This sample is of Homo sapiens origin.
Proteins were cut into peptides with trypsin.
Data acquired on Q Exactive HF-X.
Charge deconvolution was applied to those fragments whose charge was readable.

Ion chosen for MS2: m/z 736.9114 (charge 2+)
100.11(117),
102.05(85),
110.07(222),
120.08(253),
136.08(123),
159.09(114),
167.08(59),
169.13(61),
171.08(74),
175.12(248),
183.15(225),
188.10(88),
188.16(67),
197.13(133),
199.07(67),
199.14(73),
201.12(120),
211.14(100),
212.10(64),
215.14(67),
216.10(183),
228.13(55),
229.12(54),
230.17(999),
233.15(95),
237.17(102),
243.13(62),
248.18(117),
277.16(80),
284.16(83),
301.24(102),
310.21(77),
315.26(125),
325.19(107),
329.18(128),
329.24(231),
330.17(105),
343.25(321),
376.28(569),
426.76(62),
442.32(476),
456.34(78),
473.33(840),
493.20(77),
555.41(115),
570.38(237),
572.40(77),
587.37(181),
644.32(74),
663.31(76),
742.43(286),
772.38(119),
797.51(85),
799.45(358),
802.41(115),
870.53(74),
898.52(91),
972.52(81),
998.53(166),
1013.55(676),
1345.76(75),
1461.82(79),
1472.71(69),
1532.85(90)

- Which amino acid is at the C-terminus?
  Leucine or isoleucine (L/I).

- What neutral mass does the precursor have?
  Taking the proton mass 1.00728 off the m/z and then multiplying by 2 gives 1471.808 Da.

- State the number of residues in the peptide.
  12 residues.

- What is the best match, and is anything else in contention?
  (tmt)-VIQGDGVDINTL
Estimated confidence: secure

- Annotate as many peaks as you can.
  230.17  whole tag
1013.55  b8
442.32  b2
799.45  b6
742.43  b5
570.38  b3
329.24  b1
329.18  y3-H2O
330.17  y3-NH3
301.24  a1
233.15  y2
898.52  b7
870.53  a7
215.14  y2-H2O

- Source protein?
  Nicotinamide phosphoribosyltransferase (NAMPT, P43490), residues 350 to 361.

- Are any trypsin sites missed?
  No site was missed.